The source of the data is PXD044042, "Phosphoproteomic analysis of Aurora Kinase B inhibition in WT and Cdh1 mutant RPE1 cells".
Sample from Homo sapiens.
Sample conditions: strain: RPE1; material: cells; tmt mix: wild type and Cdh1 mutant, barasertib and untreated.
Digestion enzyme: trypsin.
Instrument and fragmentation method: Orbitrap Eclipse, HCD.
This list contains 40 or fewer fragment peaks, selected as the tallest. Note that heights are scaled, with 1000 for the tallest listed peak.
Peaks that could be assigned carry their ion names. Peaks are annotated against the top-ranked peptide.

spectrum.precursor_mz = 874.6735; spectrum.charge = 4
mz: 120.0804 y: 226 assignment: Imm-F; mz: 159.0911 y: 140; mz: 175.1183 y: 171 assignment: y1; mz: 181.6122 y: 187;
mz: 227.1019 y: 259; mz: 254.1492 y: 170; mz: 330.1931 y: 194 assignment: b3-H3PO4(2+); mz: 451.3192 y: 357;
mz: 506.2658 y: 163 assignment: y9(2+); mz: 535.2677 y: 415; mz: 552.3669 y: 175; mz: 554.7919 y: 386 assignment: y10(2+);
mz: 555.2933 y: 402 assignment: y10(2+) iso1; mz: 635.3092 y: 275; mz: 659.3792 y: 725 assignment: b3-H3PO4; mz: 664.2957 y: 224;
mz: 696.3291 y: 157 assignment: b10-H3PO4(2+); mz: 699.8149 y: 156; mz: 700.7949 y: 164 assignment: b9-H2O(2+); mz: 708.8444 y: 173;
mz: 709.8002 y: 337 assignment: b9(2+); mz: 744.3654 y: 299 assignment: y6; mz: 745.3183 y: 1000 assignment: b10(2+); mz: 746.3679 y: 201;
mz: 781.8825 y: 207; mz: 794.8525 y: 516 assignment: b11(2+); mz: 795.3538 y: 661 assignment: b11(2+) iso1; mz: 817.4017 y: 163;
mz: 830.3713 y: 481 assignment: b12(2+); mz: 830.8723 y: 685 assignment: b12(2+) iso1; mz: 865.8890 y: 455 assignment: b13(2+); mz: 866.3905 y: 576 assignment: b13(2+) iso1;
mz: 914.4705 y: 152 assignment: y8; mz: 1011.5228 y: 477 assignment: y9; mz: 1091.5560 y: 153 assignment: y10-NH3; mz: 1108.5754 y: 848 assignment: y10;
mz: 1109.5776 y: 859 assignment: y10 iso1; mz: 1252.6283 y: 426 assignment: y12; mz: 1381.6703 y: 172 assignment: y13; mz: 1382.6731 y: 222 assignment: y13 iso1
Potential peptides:
1. [TMTpro]-RDT[Phospho]PTESSC[Carbamidomethyl]AVAAIGTLEGSPPGISTSFFR - 80%